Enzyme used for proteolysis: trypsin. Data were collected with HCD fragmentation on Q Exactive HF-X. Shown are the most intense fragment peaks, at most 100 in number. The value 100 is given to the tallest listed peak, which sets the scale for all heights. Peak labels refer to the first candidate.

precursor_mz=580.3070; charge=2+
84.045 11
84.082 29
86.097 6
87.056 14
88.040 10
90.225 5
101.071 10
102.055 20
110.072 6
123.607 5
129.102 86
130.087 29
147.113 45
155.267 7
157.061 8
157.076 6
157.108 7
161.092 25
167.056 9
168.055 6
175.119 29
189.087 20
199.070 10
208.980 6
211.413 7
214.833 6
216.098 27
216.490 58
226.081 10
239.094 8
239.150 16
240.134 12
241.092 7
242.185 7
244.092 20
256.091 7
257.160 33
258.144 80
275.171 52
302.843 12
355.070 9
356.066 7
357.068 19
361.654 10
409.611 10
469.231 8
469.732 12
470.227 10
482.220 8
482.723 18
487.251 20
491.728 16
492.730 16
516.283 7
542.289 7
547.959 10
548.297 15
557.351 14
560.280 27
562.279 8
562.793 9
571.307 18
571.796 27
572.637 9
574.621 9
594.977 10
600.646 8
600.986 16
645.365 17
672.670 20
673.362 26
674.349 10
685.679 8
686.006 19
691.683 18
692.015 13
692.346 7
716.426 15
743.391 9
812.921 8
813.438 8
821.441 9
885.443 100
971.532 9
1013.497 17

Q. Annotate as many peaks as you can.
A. 147.113: y1 | 275.171: y2 | 487.251: y4 | 971.532: y8 | 189.087: b2 | 560.280: b5 | 673.362: b6 | 885.443: b8 | 1013.497: b9 | 129.102: y1-H2O | 130.087: y1-NH3 | 257.160: y2-H2O | 258.144: y2-NH3 | 470.227: y4-NH3 | 161.092: a2 | 645.365: a6 | 571.307: precursor-H2O++ | 571.796: precursor-NH3++ | 84.045: imm. Q-NH3 | 84.082: imm. K-NH3 | 86.097: imm. L/I | 87.056: imm. N | 88.040: imm. D | 101.071: imm. Q

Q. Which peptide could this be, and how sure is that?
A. TSNTRIPDQK [0.99]

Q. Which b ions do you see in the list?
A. b2, b5, b6, b8 and b9.

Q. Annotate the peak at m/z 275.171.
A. The ion observed at m/z 275.171 is y2. It represents the last 2 residues (QK), charge 1+.